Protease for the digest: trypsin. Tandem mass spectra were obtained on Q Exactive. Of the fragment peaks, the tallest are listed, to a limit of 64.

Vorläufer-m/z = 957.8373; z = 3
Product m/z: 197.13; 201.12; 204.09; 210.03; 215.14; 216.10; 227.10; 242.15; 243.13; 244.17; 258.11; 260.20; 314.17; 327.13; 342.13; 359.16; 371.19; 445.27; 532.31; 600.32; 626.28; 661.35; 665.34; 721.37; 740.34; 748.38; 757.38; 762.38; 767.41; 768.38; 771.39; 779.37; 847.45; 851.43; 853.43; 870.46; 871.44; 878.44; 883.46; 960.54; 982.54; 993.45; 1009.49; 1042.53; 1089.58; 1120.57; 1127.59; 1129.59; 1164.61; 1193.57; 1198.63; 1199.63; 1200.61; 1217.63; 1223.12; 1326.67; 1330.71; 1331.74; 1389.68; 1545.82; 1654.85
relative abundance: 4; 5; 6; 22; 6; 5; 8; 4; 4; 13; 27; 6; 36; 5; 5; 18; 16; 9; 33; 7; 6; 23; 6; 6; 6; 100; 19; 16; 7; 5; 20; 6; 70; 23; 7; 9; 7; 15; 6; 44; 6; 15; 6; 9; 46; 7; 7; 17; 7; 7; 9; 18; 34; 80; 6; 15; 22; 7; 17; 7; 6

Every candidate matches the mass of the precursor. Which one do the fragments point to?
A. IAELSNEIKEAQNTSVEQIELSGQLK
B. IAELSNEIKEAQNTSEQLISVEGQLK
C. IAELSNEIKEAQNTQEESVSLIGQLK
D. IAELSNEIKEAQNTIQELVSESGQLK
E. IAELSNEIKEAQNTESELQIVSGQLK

Which one? D, IAELSNEIKEAQNTIQELVSESGQLK. Series b and y, matched ions: 13 for A, 12 for B, 12 for C, 20 for D and 13 for E.

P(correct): 99%
Fragment matches:
260.20,y2
445.27,y4
532.31,y5
661.35,y6
748.38,y7
847.45,y8
960.54,y9
1089.58,y10
1217.63,y11
1330.71,y12
1545.82,y14
1223.12,y22++
314.17,b3
757.38,b7
870.46,b8
1127.59,b10
1198.63,b11
1326.67,b12
771.39,b14++
1654.85,b15
1199.63,y11-H2O
1200.61,y11-NH3
600.32,y11-H2O++
740.34,b7-NH3
853.43,b8-NH3
762.38,b14-H2O++
883.46,b16-NH3++
197.13,internal TI-H2O
201.12,internal LS
215.14,internal TI
216.10,internal NT
242.15,internal IQ
243.13,internal EL
258.11,internal QE
371.19,internal IQE